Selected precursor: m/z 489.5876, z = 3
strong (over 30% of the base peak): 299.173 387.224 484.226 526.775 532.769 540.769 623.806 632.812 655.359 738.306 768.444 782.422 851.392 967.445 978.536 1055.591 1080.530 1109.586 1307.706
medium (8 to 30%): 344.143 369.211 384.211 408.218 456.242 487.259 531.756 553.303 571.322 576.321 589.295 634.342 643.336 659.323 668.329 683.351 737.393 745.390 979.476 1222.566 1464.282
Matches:
* TKAADHLDDLPSAL (0.99)
Molecular formula: C63H103N17O23
Monoisotopic mass: 1465.7413 Da
Mass error: -0.2 ppm
Intensity explained: 43%
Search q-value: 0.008
Measured neutral mass: 1465.741 Da
Explained peaks:
344.143: int. LDD
369.211: y4-H2O
387.224: y4
484.226: b9^2
540.769: b10^2
589.295: b11^2
623.806: b12-H2O^2
632.812: b12^2
659.323: b13-H2O^2
668.329: b13^2
683.351: y13^2
737.393: b7
967.445: b9
1080.530: b10

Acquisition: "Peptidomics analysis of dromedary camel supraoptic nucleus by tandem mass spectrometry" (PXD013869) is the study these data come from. Origin (species): Camelus dromedarius. Recorded for this sample: run type: fraction series; material: supraoptic nucleus; setting: winter; extract: aqueous 2,5-dihydroxybenzoic acid extract, C18 HPLC fraction. Digestion protocol: none (no protease). These spectra were measured on impact HD.